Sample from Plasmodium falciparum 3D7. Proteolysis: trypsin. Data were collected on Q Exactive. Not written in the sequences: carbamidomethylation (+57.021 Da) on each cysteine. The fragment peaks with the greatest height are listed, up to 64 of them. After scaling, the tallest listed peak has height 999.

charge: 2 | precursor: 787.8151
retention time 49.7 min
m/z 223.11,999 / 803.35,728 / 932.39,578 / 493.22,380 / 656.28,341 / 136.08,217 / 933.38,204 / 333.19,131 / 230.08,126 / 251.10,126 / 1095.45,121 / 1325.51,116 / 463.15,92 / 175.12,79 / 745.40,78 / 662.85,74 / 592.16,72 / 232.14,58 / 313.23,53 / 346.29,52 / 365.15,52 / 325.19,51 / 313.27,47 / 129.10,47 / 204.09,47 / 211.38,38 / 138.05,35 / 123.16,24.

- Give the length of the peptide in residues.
  Residues: 12.

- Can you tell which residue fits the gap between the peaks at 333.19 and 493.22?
  The spacing of 160.03 matches cysteine (C) with carbamidomethylation, whose residue mass is 160.03.

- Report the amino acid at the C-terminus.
  R = arginine.

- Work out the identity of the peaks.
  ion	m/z
y1 +R	175.12
y2 +G	232.14
y3 +T	333.19
y4 +C	493.22
y5 +Y	656.28
y6 +F	803.35
y7 +E	932.39
y8 +Y	1095.45
b2 +SY	251.10
b4-17	463.15
a2	223.11
int. DN	230.08
Y immonium	136.08

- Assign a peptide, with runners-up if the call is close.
  SYDNYEFYCTGR (very high, 99%)

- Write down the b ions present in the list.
  b2.

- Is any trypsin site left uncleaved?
  Count: 0.

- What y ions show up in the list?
  y1, y2, y3, y4, y5, y6, y7 and y8.